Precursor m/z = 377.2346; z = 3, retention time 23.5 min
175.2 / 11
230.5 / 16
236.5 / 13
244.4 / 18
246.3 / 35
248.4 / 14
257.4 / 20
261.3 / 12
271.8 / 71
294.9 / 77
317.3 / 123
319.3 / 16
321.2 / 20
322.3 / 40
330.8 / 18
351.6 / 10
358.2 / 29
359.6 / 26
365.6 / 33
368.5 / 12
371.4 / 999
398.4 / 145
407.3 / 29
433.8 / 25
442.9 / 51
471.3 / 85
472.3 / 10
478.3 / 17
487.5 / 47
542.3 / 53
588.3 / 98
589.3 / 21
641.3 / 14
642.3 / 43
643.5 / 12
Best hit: [+229.1629]-QLATK[+42.0106]AAR [99%]
Mods: a TMT 6/10/11-plex tag on the N-terminus and acetylation on K5 | Formula: C46[13C]4H89N14[15N]O14 | Calculated monoisotopic mass: 1128.6818 Da | Mass error: +0.2 ppm | Intensity explained: 81% | Observed mass: 1128.682 Da | Order taken from the database: A7-R8
Fragment annotation:
175.2 / 11 "?"
230.5 / 16 "?"
236.5 / 13 "?"
244.4 / 18 "?"
246.3 / 35 "?"
248.4 / 14 "?"
257.4 / 20 "?"
261.3 / 12 "?"
271.8 / 71 "?"
294.9 / 77 "y5++"
317.3 / 123 "y3"
319.3 / 16 "?"
321.2 / 20 "?"
322.3 / 40 "b4++"
330.8 / 18 "?"
351.6 / 10 "?"
358.2 / 29 "b1"
359.6 / 26 "?"
365.6 / 33 "?"
368.5 / 12 "?"
371.4 / 999 "p-H2O+++"
398.4 / 145 "b5-H2O++"
407.3 / 29 "b5++"
433.8 / 25 "b6-H2O++"
442.9 / 51 "b6++"
471.3 / 85 "b2"
472.3 / 10 "b2 isotope"
478.3 / 17 "?"
487.5 / 47 "?"
542.3 / 53 "b3"
588.3 / 98 "y5"
589.3 / 21 "y5 isotope"
641.3 / 14 "?"
642.3 / 43 "y6-NH3"
643.5 / 12 "?"

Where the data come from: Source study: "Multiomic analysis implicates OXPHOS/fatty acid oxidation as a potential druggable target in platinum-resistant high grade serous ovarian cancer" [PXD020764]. Species of origin: Homo sapiens. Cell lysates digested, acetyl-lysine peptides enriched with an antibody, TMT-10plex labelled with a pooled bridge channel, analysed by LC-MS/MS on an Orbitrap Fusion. Sample details: material: cells; health: high grade serous ovarian cancer; extract: acetyl-lysine peptide enrichment (acetylome); multiplexed conditions: cell line pairs (platinum-sensitive and resistant), carboplatin 8 h, 24 h or vehicle, plus bridge channel. enzyme=trypsin. Spectra were acquired by CID fragmentation; the instrument was Orbitrap Fusion. Fragment m/z values are accurate only to about 0.5.